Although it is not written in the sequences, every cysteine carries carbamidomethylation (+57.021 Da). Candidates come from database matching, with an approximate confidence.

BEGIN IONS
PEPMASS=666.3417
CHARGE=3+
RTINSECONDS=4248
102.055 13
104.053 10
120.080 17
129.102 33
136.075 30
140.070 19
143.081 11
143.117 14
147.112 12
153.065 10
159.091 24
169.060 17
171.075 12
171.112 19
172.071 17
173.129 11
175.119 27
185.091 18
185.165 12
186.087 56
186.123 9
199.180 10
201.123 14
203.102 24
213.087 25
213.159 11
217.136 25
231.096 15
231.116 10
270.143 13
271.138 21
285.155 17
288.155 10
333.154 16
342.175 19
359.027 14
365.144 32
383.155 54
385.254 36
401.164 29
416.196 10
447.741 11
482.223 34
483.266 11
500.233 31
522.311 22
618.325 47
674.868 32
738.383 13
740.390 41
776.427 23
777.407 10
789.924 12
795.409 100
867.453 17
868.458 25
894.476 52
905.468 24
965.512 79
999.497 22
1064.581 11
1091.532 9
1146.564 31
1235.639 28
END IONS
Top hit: ETSTVMIGNVAVGSEHPIR
Confidence: high
Mods: none
Chemical formula: C84H141N25O29S
Calculated mass: 1996.0048 Da
Mass error: -0.8 ppm
Intensity explained: 56%
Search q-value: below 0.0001
Source protein: 4-hydroxy-3-methylbut-2-en-1-yl diphosphate synthase (ferredoxin), chloroplastic (AXG93_4874s1380, A0A176WGN2)
Observed mass: 1996.003 Da
Fragment annotation:
y7	795.409
y9	965.512
y8	894.476
y12++	618.325
y14++	740.390
y3	385.254
y13++	674.868
b5-H2O	500.233
b4-H2O	401.164
y12	1235.639
y1	175.119
b2-H2O	213.087
a2	203.102
y4	522.311
internal-GNV	271.138
internal-IG	171.112
internal-GNVA	342.175
internal-IGN	285.155
internal-GN	172.071
b2	231.096
internal-IG-CO	143.117
internal-TV	201.123
a1	102.055
y6	738.383
internal-STV-H2O	270.143
y15++	789.924
y8++	447.741
internal-TV-CO	173.129
y10	1064.581
imm M	104.053
internal-MIGN	416.196
internal-VM	231.116
internal-STV	288.155

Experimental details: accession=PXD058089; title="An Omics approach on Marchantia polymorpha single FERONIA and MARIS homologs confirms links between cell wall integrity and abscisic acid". Species of origin: Marchantia polymorpha. Experimental condition: run type: fraction series; material: thallus with rhizoids; pooled conditions: Tak-1, Tak-2, Mpfer-1, Mpmri-1; extract: strong cation exchange fractionation; fraction: SCX fraction 8. Proteins were proteolysed with trypsin. The measurements used Q Exactive Plus as the mass spectrometer and HCD for fragmentation.